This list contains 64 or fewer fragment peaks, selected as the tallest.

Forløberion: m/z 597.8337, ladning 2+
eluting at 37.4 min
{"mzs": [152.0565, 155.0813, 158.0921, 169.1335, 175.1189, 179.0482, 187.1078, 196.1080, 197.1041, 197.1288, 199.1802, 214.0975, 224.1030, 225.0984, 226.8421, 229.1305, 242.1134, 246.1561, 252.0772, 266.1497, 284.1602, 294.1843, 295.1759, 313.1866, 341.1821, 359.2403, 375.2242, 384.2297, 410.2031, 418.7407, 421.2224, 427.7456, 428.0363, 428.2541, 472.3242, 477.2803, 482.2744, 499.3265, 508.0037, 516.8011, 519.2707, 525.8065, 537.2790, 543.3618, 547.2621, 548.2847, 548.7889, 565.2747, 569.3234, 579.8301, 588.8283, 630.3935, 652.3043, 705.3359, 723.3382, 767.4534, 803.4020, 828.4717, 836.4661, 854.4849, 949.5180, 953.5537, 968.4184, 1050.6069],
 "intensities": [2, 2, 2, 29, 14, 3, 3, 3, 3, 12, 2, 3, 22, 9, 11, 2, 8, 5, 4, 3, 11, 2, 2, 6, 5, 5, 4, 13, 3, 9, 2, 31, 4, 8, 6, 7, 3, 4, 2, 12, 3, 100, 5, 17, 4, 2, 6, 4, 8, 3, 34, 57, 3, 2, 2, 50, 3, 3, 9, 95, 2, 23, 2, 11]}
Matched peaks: y1 at 175.1189, y2 at 246.1561, y3 at 359.2403, y4 at 472.3242, y5 at 543.3618, y6 at 630.3935, y7 at 767.4534, y7(2+) at 384.2297, y8 at 854.4849, y8(2+) at 427.7456, y9 at 953.5537, y9(2+) at 477.2803, y10 at 1050.6069, y10(2+) at 525.8065, y11(2+) at 569.3234, b3 at 242.1134, b4 at 341.1821, b6 at 565.2747, b7 at 652.3043, b8 at 723.3382, b10 at 949.5180, y1-NH3 at 158.0921, y2-NH3 at 229.1305, y7-H2O(2+) at 375.2242, y8-H2O at 836.4661, y8-H2O(2+) at 418.7407, y10-H2O(2+) at 516.8011, b3-H2O at 224.1030, b5-H2O at 410.2031, b6-H2O at 547.2621, b8-H2O at 705.3359, a4 at 313.1866, a6 at 537.2790, parent-H2O(2+) at 588.8283, internal-PV-CO at 169.1335, internal-VS at 187.1078, internal-SH-CO at 197.1041, internal-PV at 197.1288, internal-SH at 225.0984, internal-SPV-H2O at 266.1497, internal-SPV at 284.1602, internal-PVSH at 421.2224
Match: GSPVSHSALIAR
Estimated confidence: very strong
Elemental formula: C51H87N17O16
Theoretical neutral mass: 1193.6517 Da
Error: +1.0 ppm
Intensity explained: 89%
Backbone bonds with an ion: 11 of 11
Protein match: PEP-dependent dihydroxyacetone kinase, phosphoryl donor subunit DhaM (dhaM, P37349)
Species: Escherichia coli

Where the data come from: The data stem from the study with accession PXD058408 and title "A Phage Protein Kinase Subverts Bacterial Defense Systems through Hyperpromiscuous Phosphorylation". The origin of the sample is Escherichia coli. Digestion enzyme: trypsin. These are HCD spectra.